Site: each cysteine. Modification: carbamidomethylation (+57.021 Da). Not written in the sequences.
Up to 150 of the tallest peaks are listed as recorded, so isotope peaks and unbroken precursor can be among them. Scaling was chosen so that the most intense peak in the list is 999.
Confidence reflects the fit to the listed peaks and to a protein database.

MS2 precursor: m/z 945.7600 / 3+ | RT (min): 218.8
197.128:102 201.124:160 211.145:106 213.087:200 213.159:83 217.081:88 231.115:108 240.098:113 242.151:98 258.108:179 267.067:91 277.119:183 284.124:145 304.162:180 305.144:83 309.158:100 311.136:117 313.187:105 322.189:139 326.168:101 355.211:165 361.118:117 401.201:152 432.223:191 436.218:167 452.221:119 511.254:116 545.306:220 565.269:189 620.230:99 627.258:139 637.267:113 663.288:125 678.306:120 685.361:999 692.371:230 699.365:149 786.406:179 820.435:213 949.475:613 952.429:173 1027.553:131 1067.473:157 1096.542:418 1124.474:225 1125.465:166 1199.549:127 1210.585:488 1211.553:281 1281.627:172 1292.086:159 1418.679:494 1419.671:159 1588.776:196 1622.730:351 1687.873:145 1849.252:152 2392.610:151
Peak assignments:
304.162	y(2)
432.223	y(3)
545.306	y(4)
692.371	y(5)
820.435	y(6)
949.475	y(7)
1096.542	y(8)
1210.585	y(9)
1281.627	y(10)
627.258	b(5)
952.429	b(8)
1124.474	b(10)
201.124	a(2)
258.108	internal DAA
Putative peptide: LDCTHPVEDGIMDAANFEQFLQER
Certainty: very high
Elemental formula: C121H183N33O42S2
Error: -2.0 ppm
Explained intensity: 33%
Bond coverage: 12 of 23
Protein: Large ribosomal subunit protein eL22 (RPL22, P35268)
Position in protein: 23-46
Protein's organism: Homo sapiens

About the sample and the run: Species sampled: Homo sapiens. The sample: material: colon mucosa biopsy (sigmoid); clinical group: ulcerative colitis (non-inflamed tissue); method: nanoLC C18, Q Exactive Plus, positive DDA, label-free. Fragmentation = HCD.